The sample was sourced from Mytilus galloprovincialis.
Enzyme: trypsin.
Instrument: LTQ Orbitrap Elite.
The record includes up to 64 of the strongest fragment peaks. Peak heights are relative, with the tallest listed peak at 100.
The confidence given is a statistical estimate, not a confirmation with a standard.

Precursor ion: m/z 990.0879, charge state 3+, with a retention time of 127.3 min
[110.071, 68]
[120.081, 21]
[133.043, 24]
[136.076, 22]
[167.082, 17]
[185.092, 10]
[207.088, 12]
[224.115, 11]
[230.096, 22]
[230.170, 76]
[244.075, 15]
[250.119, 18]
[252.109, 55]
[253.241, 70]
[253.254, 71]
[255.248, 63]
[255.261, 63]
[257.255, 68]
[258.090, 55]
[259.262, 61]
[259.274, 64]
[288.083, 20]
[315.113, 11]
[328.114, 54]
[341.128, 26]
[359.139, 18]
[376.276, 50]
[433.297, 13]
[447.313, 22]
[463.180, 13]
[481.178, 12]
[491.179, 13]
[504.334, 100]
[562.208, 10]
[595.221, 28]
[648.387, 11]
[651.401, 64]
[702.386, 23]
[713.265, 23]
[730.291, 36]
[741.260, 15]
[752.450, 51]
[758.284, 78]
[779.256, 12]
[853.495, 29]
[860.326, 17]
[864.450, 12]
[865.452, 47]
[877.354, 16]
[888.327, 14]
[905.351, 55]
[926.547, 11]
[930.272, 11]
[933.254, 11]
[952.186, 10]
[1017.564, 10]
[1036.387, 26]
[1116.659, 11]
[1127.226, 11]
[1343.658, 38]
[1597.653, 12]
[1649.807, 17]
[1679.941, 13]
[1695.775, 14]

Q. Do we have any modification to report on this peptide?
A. Yes; carbamidomethylation on C10, carbamidomethylation on C13 and a TMT 6/10/11-plex tag on K23.

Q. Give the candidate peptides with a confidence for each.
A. HNNDNYFMPC[Carbamidomethyl]TAC[Carbamidomethyl]PDDYTTFGAK[TMT6plex] (confidence 0.99)

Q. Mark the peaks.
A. 110.071 is imm H, 120.081 is imm F, 133.043 is imm C(cam), 136.076 is imm Y, 224.115 is a2, 230.170 is cleaved tag, 252.109 is b2, 328.114 is internal-PDD, 341.128 is internal-PC[Carbamidomethyl]T-H2O, 359.139 is internal-PC[Carbamidomethyl]T, 376.276 is y1, 447.313 is y2, 481.178 is b4, 491.179 is internal-PDDY, 504.334 is y3, 595.221 is b5, 651.401 is y4, 730.291 is a6, 741.260 is b6-NH3, 752.450 is y5, 758.284 is b6, 853.495 is y6, 877.354 is a7, 888.327 is b7-NH3, 905.351 is b7, 1036.387 is b8, 1343.658 is y10

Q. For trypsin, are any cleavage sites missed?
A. No, none.

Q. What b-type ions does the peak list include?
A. b2, b4, b5, b6, b7 and b8.

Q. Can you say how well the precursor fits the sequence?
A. A theoretical m/z of 990.0894 puts the error at -1.6 ppm.

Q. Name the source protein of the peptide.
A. Uncharacterized protein (MGAL_10B058600, A0A8B6F3H4), residues 1164 to 1186.